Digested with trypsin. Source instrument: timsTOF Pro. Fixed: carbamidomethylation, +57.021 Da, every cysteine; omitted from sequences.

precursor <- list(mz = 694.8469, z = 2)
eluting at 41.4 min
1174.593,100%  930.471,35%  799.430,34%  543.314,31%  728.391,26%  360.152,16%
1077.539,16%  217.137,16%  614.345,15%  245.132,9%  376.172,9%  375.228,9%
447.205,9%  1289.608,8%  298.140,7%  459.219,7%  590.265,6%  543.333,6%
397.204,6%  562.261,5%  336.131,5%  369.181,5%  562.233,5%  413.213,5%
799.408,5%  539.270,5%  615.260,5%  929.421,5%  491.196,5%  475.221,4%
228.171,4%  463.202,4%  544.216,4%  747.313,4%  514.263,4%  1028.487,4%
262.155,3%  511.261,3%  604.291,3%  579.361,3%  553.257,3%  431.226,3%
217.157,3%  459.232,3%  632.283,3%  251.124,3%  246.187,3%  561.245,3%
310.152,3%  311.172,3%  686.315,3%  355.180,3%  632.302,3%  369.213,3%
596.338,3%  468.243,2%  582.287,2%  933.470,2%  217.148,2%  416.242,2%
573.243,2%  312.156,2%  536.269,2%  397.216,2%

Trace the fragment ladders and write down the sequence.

The precursor ion at m/z 694.8469 carries charge 2+, so its neutral mass is 1387.679 Da.

y fragments, read from the C-terminus, starting with one water and one proton (19.018):
y 375.228: +356.210 = residues not identified by this step
y 543.314: +168.086 = perhaps A + P (order unknown)
y 614.345: +71.031 = A
y 728.391: +114.046 = N
y 799.430: +71.039 = A
y 930.471: +131.041 = M
y 1077.539: +147.068 = F
y 1174.593: +97.054 = P
y 1289.608: +115.015 = D
Whole peptide (MH+) minus the last y ion: 99.08 = V

For the b series, read from the N-terminus and start from a proton (1.007):
b 312.156: +311.149 = residues not identified by this step
b 459.219: +147.063 = F
b 590.265: +131.046 = M

That gives VDPFMANA(168.086 Da)(356.210 Da); these steps do not settle the rest.

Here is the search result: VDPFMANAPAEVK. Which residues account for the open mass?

PA weighs 168.090, for the gap of 168.086.
EVK weighs 356.206, for the gap of 356.210.
Total: 1387.681 Da calculated, 1387.679 Da from the precursor.

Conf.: 99%
What each peak is:
  375.228 y3
  543.314 y5
  614.345 y6
  728.391 y7
  799.430 y8
  930.471 y9
  1077.539 y10
  539.270 y10²⁺
  1174.593 y11
  1289.608 y12
  312.156 b3
  459.219 b4
  590.265 b5
  228.171 y2-H2O
  596.338 y6-H2O
  431.226 a4
  298.140 PAE internal
  360.152 DPF internal
  447.205 PFMA internal
  491.196 DPFM internal
  561.245 PFMAN internal
  632.283 PFMANA internal